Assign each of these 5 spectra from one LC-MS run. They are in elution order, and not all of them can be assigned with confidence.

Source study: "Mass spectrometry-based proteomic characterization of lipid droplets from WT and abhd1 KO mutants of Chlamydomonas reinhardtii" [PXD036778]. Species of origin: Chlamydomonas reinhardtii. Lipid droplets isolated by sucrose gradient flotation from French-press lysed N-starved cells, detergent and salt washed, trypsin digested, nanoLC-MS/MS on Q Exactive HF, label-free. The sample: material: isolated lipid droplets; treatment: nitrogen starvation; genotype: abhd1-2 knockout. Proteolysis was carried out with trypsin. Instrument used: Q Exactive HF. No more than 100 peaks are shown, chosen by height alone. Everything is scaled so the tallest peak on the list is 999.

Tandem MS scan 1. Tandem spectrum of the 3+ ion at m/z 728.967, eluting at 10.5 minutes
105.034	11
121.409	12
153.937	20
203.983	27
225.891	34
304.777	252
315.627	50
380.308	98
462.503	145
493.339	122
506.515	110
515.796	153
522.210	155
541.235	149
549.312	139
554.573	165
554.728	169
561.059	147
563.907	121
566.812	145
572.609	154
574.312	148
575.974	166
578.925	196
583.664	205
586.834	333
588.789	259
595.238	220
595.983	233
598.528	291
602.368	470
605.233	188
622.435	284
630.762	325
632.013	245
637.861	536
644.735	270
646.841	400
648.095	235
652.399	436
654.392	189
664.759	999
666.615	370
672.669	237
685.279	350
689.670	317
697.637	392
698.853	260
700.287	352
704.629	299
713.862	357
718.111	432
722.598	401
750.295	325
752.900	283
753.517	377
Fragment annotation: no ion series assigned
Ranking: not identified

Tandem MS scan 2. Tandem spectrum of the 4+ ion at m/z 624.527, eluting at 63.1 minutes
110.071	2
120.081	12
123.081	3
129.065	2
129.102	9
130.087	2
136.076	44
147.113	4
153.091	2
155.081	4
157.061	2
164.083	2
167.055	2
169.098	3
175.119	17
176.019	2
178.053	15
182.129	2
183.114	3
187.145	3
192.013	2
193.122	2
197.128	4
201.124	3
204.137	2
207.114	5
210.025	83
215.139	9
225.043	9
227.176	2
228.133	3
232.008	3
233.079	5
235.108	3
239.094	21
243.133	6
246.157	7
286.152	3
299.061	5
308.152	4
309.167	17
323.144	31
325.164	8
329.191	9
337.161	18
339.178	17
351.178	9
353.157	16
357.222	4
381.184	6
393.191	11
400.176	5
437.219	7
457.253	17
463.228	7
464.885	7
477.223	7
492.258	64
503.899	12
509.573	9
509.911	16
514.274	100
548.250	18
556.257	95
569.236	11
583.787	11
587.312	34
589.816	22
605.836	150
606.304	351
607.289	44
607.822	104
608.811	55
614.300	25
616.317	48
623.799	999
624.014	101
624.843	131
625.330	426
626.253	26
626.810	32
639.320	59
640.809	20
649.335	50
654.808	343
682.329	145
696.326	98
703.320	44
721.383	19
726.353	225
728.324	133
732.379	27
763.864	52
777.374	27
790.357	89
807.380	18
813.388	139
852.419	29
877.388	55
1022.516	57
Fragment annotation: no ion series assigned
Ranking: none found

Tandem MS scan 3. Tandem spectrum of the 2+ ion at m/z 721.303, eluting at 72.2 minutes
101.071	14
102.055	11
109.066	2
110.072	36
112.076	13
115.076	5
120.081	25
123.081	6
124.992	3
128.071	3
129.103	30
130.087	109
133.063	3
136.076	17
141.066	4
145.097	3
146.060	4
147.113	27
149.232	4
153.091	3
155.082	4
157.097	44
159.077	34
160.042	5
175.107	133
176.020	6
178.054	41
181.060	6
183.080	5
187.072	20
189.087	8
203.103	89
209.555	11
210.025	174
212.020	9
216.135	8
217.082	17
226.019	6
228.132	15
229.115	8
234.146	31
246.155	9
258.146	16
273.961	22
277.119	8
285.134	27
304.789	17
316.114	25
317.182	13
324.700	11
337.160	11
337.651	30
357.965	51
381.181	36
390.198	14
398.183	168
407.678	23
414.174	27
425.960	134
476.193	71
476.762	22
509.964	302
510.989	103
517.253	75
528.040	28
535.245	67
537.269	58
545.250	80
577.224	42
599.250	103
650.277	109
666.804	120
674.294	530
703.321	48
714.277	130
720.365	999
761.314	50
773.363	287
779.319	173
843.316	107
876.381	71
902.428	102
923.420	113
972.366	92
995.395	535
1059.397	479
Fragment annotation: no ion series assigned
Ranking: unassigned

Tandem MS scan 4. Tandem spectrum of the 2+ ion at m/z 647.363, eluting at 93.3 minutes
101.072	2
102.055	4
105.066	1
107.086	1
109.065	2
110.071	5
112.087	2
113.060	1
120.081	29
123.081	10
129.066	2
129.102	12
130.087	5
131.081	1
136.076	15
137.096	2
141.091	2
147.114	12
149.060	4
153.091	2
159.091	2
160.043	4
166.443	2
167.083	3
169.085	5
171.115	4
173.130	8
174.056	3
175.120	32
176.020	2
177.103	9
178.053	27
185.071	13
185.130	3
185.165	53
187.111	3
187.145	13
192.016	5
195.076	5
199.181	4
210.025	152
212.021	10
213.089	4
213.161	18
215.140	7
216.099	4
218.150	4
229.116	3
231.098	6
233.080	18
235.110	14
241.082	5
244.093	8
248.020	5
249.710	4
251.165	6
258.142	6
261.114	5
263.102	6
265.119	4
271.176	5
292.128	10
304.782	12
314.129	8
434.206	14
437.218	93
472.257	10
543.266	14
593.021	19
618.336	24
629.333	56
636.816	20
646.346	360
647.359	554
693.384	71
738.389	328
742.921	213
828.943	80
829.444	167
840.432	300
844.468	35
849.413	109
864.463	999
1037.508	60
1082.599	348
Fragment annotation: no ion series assigned
Ranking: unknown

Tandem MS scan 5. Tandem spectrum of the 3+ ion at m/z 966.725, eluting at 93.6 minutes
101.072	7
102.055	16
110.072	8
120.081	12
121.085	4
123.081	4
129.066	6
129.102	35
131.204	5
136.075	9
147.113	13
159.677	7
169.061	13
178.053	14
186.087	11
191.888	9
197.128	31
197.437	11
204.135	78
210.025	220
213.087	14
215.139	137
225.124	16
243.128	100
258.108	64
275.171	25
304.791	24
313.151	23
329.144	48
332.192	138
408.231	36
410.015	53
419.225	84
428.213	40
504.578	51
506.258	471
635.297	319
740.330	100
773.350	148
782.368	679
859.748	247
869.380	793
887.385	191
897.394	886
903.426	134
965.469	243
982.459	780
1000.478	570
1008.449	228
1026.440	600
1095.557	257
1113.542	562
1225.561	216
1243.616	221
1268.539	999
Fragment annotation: no ion series assigned
Ranking: unidentified